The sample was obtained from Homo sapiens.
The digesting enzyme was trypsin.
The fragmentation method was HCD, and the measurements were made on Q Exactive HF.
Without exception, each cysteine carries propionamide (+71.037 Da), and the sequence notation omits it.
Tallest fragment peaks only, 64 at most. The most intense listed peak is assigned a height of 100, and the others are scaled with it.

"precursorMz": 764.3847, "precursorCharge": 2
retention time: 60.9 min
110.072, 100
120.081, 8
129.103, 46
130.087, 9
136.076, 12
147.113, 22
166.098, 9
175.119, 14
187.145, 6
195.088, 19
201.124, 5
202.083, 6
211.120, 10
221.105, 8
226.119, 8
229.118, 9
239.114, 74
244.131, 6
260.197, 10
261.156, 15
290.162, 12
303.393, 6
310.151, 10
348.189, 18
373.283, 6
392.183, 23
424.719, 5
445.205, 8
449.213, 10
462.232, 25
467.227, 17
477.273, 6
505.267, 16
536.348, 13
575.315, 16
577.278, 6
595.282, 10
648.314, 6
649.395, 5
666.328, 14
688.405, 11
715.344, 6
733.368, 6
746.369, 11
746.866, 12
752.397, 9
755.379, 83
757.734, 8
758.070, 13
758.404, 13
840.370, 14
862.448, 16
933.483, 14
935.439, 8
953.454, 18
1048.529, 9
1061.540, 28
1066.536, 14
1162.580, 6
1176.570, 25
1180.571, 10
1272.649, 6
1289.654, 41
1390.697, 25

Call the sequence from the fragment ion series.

The precursor is at m/z 764.3847, its charge is 2+, and its neutral mass is 1526.755 Da.

For the y series, read from the C-terminus and start from water plus a proton (19.018):
y1 147.113: +128.095 = K
y2 261.156: +114.043 = N
y3 348.189: +87.033 = S
y4 462.232: +114.043 = N
y5 575.315: +113.083 = L/I
y6 688.405: +113.090 = L/I
y7 862.448: +174.043 = C(+71.04)
y8 933.483: +71.035 = A
y 1061.540: +128.057 = a gap that could be Q, or A + G
y 1176.570: +115.030 = D
y 1289.654: +113.084 = L/I
y 1390.697: +101.043 = T
Spacing between the final y ion and MH+: 137.07 = H

Take a proton (1.007) as the start and read the b series from the N-terminus:
b2 239.114: +238.107 = a gap that could be H + T
b4 467.227: +228.113 = a gap that could be D + L/I, or E + V, or M + P
b 595.282: +128.055 = a gap that could be Q, or A + G
b 666.328: +71.046 = A
b 840.370: +174.042 = C(+71.04)
b 953.454: +113.084 = L/I
b 1066.536: +113.082 = L/I
b 1180.571: +114.035 = N
The last b ion falls 329.18 short of MH+ minus water, which corresponds to a gap, left open

Putting the steps together: HTLD{128.055}ACLLNSNK. This is not a full sequence. Any L could be I.

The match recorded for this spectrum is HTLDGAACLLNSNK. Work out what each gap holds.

GA weighs 128.059, for the gap of 128.055.
The whole peptide comes to 1526.751 Da, against 1526.755 measured.

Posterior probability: 99%
Labelled peaks: 147.11 [y1] | 261.16 [y2] | 348.19 [y3] | 462.23 [y4] | 575.32 [y5] | 688.41 [y6] | 862.45 [y7] | 933.48 [y8] | 1061.54 [y10] | 1176.57 [y11] | 1289.65 [y12] | 1390.70 [y13] | 239.11 [b2] | 467.23 [b4] | 595.28 [b6] | 666.33 [b7] | 840.37 [b8] | 953.45 [b9] | 1066.54 [b10] | 1180.57 [b11] | 129.10 [y1-H2O] | 130.09 [y1-NH3] | 244.13 [y2-NH3] | 445.21 [y4-NH3] | 221.11 [b2-H2O] | 449.21 [b4-H2O] | 577.28 [b6-H2O] | 648.31 [b7-H2O] | 935.44 [b9-H2O] | 1048.53 [b10-H2O] | 1162.58 [b11-H2O] | 211.12 [a2] | 755.38 [prec-H2O^2+] | 201.12 [internal LD-CO] | 202.08 [internal NS] | 229.12 [internal LD] | 110.07 [immonium H]